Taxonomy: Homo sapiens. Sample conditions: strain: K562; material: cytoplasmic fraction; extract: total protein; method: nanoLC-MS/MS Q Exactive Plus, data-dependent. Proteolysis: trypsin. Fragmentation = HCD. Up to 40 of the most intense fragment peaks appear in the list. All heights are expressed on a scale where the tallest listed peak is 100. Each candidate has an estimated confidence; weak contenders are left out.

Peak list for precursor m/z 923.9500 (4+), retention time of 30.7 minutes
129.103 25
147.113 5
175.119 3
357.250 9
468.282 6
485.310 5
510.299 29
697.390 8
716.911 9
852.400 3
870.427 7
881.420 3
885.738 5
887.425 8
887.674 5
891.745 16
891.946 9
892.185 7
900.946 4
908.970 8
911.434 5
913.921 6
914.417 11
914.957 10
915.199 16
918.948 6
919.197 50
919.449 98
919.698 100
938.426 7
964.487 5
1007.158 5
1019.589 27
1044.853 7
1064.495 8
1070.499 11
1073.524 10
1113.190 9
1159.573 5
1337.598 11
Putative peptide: ESEKSLENETLNKEEDC[+57.0215]HSPTSKPPKPDQPLK as its M+1 isotope (0.85)
PTMs: carbamidomethylation on C17; Theoretical neutral mass: 3690.7683 Da; Matched intensity: 72%; Bond coverage: 9 of 31; Source protein: Eukaryotic translation initiation factor 4B (EIF4B, P23588); Protein positions: 441-472
Peaks accounted for: 129.103 = y1-H2O, 147.113 = y1, 357.250 = y3, 468.282 = y4-NH3, 485.310 = y4, 510.299 = y9^2, 697.390 = y6, 716.911 = y13^2, 891.745 = b23^3, 908.970 = y16^2, 919.197 = prec-H2O^4, 919.449 = prec-NH3^4, 919.698 = prec-NH3^4 isotope, 938.426 = b16^2, 1019.589 = y9, 1073.524 = y28^3, 1159.573 = y20^2